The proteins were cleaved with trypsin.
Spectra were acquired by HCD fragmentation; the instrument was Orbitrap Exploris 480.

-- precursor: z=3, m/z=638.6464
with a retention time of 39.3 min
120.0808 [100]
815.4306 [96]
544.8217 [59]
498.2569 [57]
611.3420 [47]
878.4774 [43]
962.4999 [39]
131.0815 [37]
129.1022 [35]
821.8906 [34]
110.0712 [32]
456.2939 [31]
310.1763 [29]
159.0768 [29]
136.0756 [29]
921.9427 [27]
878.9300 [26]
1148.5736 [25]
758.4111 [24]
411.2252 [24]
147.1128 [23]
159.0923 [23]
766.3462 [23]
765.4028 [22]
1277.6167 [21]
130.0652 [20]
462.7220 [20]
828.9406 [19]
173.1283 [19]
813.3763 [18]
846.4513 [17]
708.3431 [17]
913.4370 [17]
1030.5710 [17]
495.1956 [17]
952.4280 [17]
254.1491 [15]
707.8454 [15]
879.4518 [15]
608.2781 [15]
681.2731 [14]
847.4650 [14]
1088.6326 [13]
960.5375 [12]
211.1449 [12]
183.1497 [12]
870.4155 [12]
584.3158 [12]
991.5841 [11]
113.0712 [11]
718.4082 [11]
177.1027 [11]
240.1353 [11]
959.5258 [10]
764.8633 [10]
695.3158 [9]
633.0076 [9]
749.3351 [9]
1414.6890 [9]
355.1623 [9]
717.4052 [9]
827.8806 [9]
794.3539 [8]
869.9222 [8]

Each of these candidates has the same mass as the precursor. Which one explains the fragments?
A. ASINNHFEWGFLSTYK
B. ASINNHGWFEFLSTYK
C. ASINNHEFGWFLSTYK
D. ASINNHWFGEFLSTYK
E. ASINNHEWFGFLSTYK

Answer E: ASINNHEWFGFLSTYK. Matched b and y ion counts: 14 for A, 13 for B, 15 for C, 13 for D and 18 for E.

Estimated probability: 99%
Peak assignments:
  147.1128 y1
  310.1763 y2
  411.2252 y3
  498.2569 y4
  611.3420 y5
  758.4111 y6
  815.4306 y7
  962.4999 y8
  1148.5736 y9
  1277.6167 y10
  1414.6890 y11
  707.8454 y11++
  764.8633 y12++
  821.8906 y13++
  921.9427 y15++
  159.0768 b2
  766.3462 b7
  952.4280 b8
  129.1022 y1-H2O
  813.3763 y13-NH3++
  869.9222 y14-NH3++
  913.4370 y15-NH3++
  254.1491 b3-H2O
  131.0815 a2
  495.1956 internal NNHE
  110.0712 Imm-H
  120.0808 Imm-F
  136.0756 Imm-Y
  159.0923 Imm-W
  708.3431 y11++ iso1
Further peaks fit a co-eluting peptide: EKDILFHALENFPAIR, 3+, precursor 638.35. Ions: y4 456.2939, y6 717.4052, y7 846.4513, y8 959.5258, y9 1030.5710